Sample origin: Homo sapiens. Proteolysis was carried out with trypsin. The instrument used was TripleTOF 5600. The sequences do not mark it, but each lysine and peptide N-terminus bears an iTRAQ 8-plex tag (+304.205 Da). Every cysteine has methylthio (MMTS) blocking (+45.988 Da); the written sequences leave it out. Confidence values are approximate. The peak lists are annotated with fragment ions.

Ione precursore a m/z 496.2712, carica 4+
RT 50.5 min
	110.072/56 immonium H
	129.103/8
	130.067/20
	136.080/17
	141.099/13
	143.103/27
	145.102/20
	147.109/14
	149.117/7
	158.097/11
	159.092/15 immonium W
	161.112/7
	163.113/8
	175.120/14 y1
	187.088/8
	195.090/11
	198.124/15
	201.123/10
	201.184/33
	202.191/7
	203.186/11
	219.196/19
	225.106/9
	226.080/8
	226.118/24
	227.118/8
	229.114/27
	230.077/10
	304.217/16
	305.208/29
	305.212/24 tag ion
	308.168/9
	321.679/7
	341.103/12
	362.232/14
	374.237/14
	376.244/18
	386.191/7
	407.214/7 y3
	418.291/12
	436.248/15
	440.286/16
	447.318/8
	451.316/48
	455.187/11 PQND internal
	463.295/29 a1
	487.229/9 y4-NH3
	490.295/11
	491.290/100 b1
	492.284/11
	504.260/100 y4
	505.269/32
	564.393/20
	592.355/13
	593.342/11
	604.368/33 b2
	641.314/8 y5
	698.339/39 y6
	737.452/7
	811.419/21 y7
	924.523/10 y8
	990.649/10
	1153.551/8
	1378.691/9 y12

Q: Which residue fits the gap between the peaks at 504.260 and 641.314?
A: Peak-to-peak difference 137.054; matches histidine (H), residue mass 137.059.

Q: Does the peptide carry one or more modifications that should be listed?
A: No modification to report.

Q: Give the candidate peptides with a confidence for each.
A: WLPQNDLLGHPMTR
P(correct): 99%
Other contenders: none in contention

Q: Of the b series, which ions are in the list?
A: b1 and b2.